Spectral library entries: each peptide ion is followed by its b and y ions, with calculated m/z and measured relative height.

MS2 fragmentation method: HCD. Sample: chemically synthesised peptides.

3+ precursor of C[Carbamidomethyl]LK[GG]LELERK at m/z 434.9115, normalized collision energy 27
(147.1128, 15)(y1) (152.1106, 11)(y2(2+)) (258.6336, 5)(b3(2+)) (273.1739, 46)(y4(2+)) (274.1220, 15)(b2) (303.2139, 25)(y2) (315.1756, 7)(b4(2+)) (337.6952, 10)(y5(2+)) (379.6969, 5)(b5(2+)) (394.2372, 26)(y6(2+))
(432.2565, 62)(y3) (515.3062, 77)(y7(2+)) (516.2599, 22)(b3) (545.3406, 100)(y4) (571.8482, 34)(y8(2+)) (629.3439, 18)(b4) (674.3832, 51)(y5) (758.3865, 20)(b5) (787.4672, 23)(y6)

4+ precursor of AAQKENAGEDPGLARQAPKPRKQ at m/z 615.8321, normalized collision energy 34
(143.0815, 8)(b2) (264.6663, 1)(y4(2+)) (271.1401, 4)(b3) (377.2401, 2)(y6(2+)) (399.2350, 1)(b4) (482.9599, 63)(y13(3+)) (521.3022, 3)(y14(3+)) (528.3253, 12)(y4) (583.3236, 1)(y16(3+)) (590.3571, 5)(y10(2+))
(642.3206, 4)(b6) (646.8991, 5)(y11(2+)) (656.4202, 1)(y5) (675.4099, 23)(y12(2+)) (713.3577, 3)(b7) (723.9362, 100)(y13(2+)) (730.7294, 5)(y20(3+)) (753.4730, 7)(y6) (770.3792, 3)(b8) (781.4497, 7)(y14(2+))
(845.9710, 2)(y15(2+)) (874.4818, 7)(y16(2+)) (910.0003, 3)(y17(2+)) (952.5687, 1)(y8) (967.0217, 2)(y18(2+)) (1014.4487, 5)(b10) (1031.5431, 2)(y19(2+))

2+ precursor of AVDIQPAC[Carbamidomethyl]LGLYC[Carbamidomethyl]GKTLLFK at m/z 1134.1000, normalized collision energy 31
(147.1128, 4)(y1) (171.1128, 13)(b2) (286.1397, 100)(b3) (294.1812, 14)(y2) (399.2238, 29)(b4) (407.2653, 8)(y3) (520.3494, 4)(y4) (527.2824, 9)(b5) (621.3970, 5)(y5) (624.3351, 2)(b6)
(695.3723, 3)(b7) (749.4920, 3)(y6) (786.9175, 6)(y13(2+)) (806.5134, 7)(y7) (822.4360, 2)(y14(2+)) (855.4029, 3)(b8) (870.9624, 40)(y15(2+)) (934.9917, 3)(y16(2+)) (966.5441, 12)(y8) (968.4870, 3)(b9)
(991.5338, 2)(y17(2+)) (1025.5084, 1)(b10) (1049.0472, 2)(y18(2+)) (1129.6074, 16)(y9) (1138.5925, 1)(b11) (1242.6915, 4)(y10) (1299.7130, 23)(y11) (1412.7970, 9)(y12) (1572.8276, 8)(y13) (1643.8647, 6)(y14)
(1740.9176, 54)(y15) (1868.9761, 2)(y16)

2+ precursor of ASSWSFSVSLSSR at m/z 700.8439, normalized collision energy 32
(159.0764, 7)(b2) (175.1190, 27)(y1) (262.1510, 5)(y2) (349.1830, 12)(y3) (462.2671, 10)(y4) (549.2991, 35)(y5) (648.3675, 26)(y6) (735.3995, 71)(y7) (882.4680, 70)(y8) (969.5000, 100)(y9)
(1155.5793, 14)(y10) (1242.6113, 8)(y11)

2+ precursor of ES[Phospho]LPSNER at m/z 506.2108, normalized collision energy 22
(175.1190, 2)(y1) (297.0482, 3)(b2) (301.6483, 100)(y5(2+)) (304.1616, 4)(y2) (358.1903, 2)(y6(2+)) (410.1323, 3)(b3) (418.2045, 3)(y3) (505.2365, 10)(y4) (602.2892, 69)(y5) (715.3734, 3)(y6)

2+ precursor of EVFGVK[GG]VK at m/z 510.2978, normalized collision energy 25
(147.1128, 9)(y1) (229.1183, 37)(b2) (246.1812, 12)(y2) (322.7081, 2)(y5(2+)) (376.1867, 4)(b3) (396.2423, 79)(y6(2+)) (433.2082, 3)(b4) (445.7766, 4)(y7(2+)) (488.3191, 70)(y3) (532.2766, 3)(b5)
(587.3875, 16)(y4) (644.4090, 71)(y5) (774.4145, 1)(b6) (791.4774, 100)(y6) (873.4828, 2)(b7) (890.5458, 1)(y7)

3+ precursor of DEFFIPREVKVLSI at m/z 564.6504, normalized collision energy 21
(245.0768, 43)(b2) (392.1452, 10)(b3) (520.8268, 20)(y9(2+)) (539.2136, 4)(b4) (577.3688, 18)(y10(2+)) (650.9030, 51)(y11(2+)) (652.2977, 2)(b5) (724.4372, 100)(y12(2+))